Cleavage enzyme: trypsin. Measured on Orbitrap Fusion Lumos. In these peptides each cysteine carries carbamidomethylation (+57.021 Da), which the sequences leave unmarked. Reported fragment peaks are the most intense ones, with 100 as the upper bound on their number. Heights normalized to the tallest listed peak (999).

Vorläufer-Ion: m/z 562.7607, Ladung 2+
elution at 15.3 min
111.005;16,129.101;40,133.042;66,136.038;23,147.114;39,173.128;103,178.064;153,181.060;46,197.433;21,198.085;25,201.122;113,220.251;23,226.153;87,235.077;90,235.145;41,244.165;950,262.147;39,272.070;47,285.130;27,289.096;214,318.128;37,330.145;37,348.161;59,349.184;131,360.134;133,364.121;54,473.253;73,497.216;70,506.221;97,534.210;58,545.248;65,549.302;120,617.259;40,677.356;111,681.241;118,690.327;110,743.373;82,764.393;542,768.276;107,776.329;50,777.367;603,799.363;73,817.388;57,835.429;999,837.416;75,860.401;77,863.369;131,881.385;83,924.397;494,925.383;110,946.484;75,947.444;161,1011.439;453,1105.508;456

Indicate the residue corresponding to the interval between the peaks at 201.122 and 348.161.
A difference of 147.039 is observed; it matches methionine (M) with oxidation, residue mass 147.035.

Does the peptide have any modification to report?
Yes. Reportable: oxidation on M3.

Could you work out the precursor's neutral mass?
1123.507 Da, the result of (m/z minus 1.00728) times 2.

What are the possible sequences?
LSM(+15.99)SETTDPK
Probability: 99%

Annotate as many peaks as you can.
129.10 → y1-H2O
147.11 → y1
173.13 → a2
201.12 → b2
244.17 → y2
330.15 → b3-H2O
348.16 → b3
364.12 → internal M(+15.99)SE
497.22 → y9-H2O^2
506.22 → y9^2
690.33 → y6
777.37 → y7
860.40 → y8-CH4SO
924.40 → y8
1011.44 → y9

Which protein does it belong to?
Uncharacterized protein, isoform C (CG32317, M9MSJ7), residues 352 to 361; number of other genes with the same peptide: 1.

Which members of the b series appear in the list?
b2 and b3.

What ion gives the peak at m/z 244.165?
The signal at m/z 244.165 is annotated y2: the last 2 residues (PK), charge 1+.